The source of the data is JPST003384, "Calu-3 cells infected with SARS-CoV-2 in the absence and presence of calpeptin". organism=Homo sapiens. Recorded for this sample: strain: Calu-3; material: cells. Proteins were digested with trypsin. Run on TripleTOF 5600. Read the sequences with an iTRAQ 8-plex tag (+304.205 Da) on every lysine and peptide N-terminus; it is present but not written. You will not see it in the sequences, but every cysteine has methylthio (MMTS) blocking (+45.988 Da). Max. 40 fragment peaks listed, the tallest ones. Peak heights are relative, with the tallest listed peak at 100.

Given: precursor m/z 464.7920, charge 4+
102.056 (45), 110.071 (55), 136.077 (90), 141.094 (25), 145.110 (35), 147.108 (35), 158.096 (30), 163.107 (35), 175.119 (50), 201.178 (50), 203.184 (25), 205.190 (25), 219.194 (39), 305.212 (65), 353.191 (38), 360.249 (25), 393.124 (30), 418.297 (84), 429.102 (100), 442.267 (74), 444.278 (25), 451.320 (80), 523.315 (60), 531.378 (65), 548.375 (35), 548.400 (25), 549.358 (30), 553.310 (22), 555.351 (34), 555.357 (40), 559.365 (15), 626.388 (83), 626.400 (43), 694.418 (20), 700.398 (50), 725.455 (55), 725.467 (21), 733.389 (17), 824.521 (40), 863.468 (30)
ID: HIAVVLEEIPK [99%]
Elemental formula: C72[13C]14H146N20[15N]2O22
Intensity explained: 32%
Cleavages seen: 7 of 10
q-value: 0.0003
Organism: Homo sapiens
Observed mass: 1855.139 Da
Stretches of unproven order: L6-I9
Labelled peaks: y1 +K at 451.320; y2 +P at 548.375; b1 +H at 442.267; b2 +I at 555.357; b3 +A at 626.388; b4 +V at 725.467; b5 +V at 824.521; b10-H2O^2 at 694.418; immonium E at 102.056; immonium H at 110.071; cleaved tag at 305.212